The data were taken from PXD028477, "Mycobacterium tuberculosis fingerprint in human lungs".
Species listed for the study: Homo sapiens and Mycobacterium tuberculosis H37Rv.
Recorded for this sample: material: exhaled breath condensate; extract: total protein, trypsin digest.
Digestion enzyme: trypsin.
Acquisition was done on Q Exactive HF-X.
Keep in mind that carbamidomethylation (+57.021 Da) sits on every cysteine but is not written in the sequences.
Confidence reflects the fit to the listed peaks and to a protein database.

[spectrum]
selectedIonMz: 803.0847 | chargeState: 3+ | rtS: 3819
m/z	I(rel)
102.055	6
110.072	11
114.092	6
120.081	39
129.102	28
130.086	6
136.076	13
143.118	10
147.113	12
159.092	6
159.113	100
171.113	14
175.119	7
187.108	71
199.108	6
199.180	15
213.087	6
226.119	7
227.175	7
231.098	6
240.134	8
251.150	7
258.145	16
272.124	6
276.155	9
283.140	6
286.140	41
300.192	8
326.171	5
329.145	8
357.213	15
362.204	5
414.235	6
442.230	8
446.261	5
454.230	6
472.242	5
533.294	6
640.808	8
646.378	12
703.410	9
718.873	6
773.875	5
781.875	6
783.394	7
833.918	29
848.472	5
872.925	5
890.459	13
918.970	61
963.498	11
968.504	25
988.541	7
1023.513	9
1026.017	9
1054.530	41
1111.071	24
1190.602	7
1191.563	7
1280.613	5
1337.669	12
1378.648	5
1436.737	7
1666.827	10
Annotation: 147.113 y_1 +K, 276.155 y_2 +T(+27.99), 446.261 y_4 +GI, 533.294 y_5 +S, 646.378 y_6 +L, 988.541 y_9 +RAD, 1190.602 y_11 +SD, 1337.669 y_12 +F, 1436.737 y_13 +V, 718.873 y_13++, 783.394 y_14++ +E, 1666.827 y_15 +T, 833.918 y_15++, 890.459 y_16++ +I, 918.970 y_17++ +G, 968.504 y_18++ +V, 1026.017 y_19++ +D, 1054.530 y_20++ +G, 1111.071 y_21++ +L, 187.108 b_2 +SV, 300.192 b_3 +L, 357.213 b_4 +G, 472.242 b_5 +D, 129.102 y_1-H2O, 130.086 y_1-NH3, 258.145 y_2-H2O, 454.230 b_5-H2O, 872.925 b_17-NH3++, 159.113 a_2, 143.118 int(LG-CO), 171.113 int(LG), 213.087 int(TE-H2O), 231.098 int(TE), 272.124 int(GDV), 286.140 int(LGD), 329.145 int(GDVG), 102.055 imm(E), 120.081 imm(F)
First choice: SVLGDVGITEVFSDRADLSGIT(+27.99)K - good, 90%
Chemical formula: C104H171N27O38
Monoisotopic mass: 2406.2278 Da
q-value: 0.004
Protein: Alpha-1-antiproteinase (SERPINA1, P34955)
Neutral mass: 2406.232 Da
Order not shown by the fragments: S1-V2, S13-D14, R15-D17, G20-I21